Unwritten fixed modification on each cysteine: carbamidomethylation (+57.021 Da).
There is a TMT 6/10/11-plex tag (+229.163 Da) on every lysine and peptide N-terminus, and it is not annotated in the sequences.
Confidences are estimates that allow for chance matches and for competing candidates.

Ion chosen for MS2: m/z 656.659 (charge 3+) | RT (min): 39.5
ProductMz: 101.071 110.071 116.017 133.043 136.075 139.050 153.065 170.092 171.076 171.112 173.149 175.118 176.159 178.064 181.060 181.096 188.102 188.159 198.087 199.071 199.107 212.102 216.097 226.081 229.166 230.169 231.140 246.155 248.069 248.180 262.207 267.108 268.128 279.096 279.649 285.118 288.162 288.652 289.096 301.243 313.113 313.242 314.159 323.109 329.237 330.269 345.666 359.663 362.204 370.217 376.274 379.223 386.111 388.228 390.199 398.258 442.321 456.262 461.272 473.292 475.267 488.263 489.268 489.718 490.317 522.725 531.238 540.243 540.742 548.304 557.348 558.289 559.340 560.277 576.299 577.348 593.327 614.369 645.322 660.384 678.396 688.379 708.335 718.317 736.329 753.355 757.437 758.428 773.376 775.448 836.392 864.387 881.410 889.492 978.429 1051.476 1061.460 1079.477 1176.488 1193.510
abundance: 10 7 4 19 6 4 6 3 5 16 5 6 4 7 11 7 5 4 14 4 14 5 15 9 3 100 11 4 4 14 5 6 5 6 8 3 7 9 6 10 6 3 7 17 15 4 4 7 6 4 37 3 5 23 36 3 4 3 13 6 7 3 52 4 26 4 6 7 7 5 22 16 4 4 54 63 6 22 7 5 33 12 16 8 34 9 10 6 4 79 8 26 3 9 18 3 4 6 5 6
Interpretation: CVSCQNTNPTSNK, firm, 99%
Mods: only the fixed ones | Formula: C73[13C]8H136N22[15N]2O28S2 | Calculated monoisotopic mass: 1966.9606 Da | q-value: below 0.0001 | Organism: Mus musculus | Observed mass: 1966.955 Da | Order not shown by the fragments: none
Annotated peaks: y1 at 376.27 | y2 at 490.32 | y3 at 577.35 | y4 at 678.40 | y5 at 775.45 | y5++ at 388.23 | y6 at 889.49 | b1 at 390.20 | b2 at 489.27 | b3 at 576.30 | b4 at 736.33 | b5 at 864.39 | b6 at 978.43 | b7 at 1079.48 | b8 at 1193.51 | y2-NH3 at 473.29 | y3-H2O at 559.34 | y4-H2O at 660.38 | y5-H2O at 757.44 | y5-NH3 at 758.43 | y5-H2O++ at 379.22 | b3-H2O at 558.29 | b4-H2O at 718.32 | b7-H2O at 1061.46 | b8-NH3 at 1176.49 | a1 at 362.20 | a2 at 461.27 | a3 at 548.30 | a4 at 708.34 | a5 at 836.39 | a7 at 1051.48 | int(PT-CO) at 171.11 | int(PT-H2O) at 181.10 | int(NT-CO) at 188.10 | int(NT-H2O) at 198.09 | int(PT) at 199.11 | int(NP) at 212.10 | int(NT) at 216.10 | int(SC) at 248.07 | int(CQ) at 289.10 | imm(Q) at 101.07 | imm(C(cam)) at 133.04 | tag ion at 230.17

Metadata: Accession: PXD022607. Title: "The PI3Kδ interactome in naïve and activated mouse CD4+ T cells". Biological source: Mus musculus. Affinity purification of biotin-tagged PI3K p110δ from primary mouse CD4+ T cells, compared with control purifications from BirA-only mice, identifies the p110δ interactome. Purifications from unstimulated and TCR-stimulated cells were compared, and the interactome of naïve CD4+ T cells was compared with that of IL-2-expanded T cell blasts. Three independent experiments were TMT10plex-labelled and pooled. Conditions of this sample: material: CD4+ T cell blasts; extract: streptavidin affinity purification; mixed: p110δ-AviTag vs control pull-down, unstimulated vs TCR-stimulated. enzyme=trypsin. Fragment spectra were generated by HCD and measured on Q Exactive Plus.